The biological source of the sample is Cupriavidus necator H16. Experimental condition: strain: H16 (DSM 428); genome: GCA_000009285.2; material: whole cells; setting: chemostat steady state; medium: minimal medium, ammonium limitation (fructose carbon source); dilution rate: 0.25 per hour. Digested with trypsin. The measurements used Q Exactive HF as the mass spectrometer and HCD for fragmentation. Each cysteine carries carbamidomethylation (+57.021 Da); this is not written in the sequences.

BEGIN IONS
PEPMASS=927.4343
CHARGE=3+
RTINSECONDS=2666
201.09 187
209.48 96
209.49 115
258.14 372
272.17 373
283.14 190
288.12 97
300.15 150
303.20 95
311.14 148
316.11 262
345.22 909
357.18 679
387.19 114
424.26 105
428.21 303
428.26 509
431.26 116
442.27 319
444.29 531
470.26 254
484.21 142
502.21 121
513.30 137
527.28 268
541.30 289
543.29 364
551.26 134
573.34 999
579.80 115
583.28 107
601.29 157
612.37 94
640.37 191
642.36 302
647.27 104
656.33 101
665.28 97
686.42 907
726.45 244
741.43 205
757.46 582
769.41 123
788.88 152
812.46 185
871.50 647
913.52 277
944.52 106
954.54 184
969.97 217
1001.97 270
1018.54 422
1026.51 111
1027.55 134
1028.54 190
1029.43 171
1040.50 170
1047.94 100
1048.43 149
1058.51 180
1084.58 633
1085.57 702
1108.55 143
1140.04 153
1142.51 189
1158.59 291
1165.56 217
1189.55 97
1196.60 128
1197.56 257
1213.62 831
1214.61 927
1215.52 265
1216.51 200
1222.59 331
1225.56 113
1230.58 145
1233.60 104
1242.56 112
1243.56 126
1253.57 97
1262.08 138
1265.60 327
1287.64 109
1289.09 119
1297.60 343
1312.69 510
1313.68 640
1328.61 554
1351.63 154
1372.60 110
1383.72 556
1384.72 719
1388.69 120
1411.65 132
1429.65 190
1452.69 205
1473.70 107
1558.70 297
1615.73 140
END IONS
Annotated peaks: 345.22: y3 +GIR, 444.29: y4 +V, 573.34: y5 +E, 686.42: y6 +I, 757.46: y7 +A, 871.50: y8 +N, 1018.54: y9 +M(+15.99), 1165.56: y10 +M(+15.99), 583.28: y10++, 1222.59: y11 +G, 1351.63: y12 +E, 1452.69: y13 +T, 1001.97: y19++, 1058.51: y20++ +L, 1140.04: y21++ +Y, 1197.56: y22++ +D, 1262.08: y23++ +E, 1297.60: y24++ +A, 258.14: b3 +SVA, 387.19: b4 +E, 502.21: b5 +D, 665.28: b6 +Y, 1215.52: b12, 1328.61: b13 +I, 1429.65: b14 +T, 1558.70: b15 +E, 1615.73: b16 +G, 1047.94: b20++, 954.54: y9-CH4SO, 1158.59: y11-CH4SO, 1287.64: y12-CH4SO, 1388.69: y13-CH4SO, 969.97: y19-CH4SO++, 1026.51: y20-CH4SO++, 1253.57: y23-NH3++, 1265.60: y24-CH4SO++, 1289.09: y24-NH3++, 484.21: b5-H2O, 647.27: b6-H2O, 1411.65: b14-H2O, 288.12: internal-TEG, 300.15: internal-VAE, 316.11: internal-AED, 428.21: internal-NAIE
Leading candidate: SVAEDYLGGHGEITEGM(+15.99)M(+15.99)NAIEVGIR 99%
Mods: oxidation on M17 and oxidation on M18
Chemical formula: C116H186N32O43S2
Error: +0.6 ppm
Cleavages seen: 18 of 25
Taxon: Cupriavidus necator
Observed mass: 2779.281 Da
Order taken from the database: S1-V2, G8-E12, G24-R26